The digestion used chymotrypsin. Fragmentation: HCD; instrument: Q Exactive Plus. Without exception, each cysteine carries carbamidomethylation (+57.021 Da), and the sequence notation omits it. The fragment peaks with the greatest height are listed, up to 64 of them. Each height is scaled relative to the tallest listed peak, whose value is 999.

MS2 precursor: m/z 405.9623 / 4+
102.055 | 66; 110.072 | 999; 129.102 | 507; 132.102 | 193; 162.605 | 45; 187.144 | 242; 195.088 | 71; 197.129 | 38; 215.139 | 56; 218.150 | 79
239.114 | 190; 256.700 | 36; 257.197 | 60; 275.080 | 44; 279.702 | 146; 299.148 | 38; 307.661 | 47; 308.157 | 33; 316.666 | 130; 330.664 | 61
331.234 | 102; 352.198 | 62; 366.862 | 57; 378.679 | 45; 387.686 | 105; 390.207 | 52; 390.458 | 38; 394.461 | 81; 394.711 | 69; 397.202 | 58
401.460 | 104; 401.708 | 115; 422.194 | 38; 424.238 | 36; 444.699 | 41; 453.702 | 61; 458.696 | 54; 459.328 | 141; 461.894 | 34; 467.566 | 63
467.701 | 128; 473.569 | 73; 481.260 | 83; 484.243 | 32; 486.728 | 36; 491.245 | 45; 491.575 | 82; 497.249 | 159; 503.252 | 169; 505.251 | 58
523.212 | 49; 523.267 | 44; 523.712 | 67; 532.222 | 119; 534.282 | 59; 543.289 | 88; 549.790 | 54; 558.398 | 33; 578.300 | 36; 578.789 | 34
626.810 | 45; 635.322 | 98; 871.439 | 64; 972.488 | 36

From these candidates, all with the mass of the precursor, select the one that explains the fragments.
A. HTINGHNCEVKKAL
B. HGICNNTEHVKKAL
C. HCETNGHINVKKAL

Answer: A, HTINGHNCEVKKAL. In terms of matched b and y ions, the counts are 20 for A, 9 for B and 8 for C.

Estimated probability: 0.99
Fragment matches:
y1+: 132.102
y3+: 331.234
y4+: 459.328
y5+: 558.398
y5++: 279.702
y7++: 424.238
y8++: 481.260
y9++: 549.790
y9+++: 366.862
y10++: 578.300
y11++: 635.322
b2+: 239.114
b3+: 352.198
b5+: 523.267
b6++: 330.664
b7++: 387.686
b8++: 467.701
b9++: 532.222
b12+++: 473.569
b13+++: 497.249
y11-NH3++: 626.810
b5-H2O+: 505.251
b7-H2O++: 378.679
b8-H2O++: 458.696
b9-H2O++: 523.212
b9-NH3++: 523.712
p-H2O++++: 401.460
p-NH3++++: 401.708
int(TI-CO): 187.144
int(GH): 195.088
int(TI-H2O): 197.129
int(TI): 215.139
int(KK): 257.197
int(NC): 275.080
imm E: 102.055
imm H: 110.072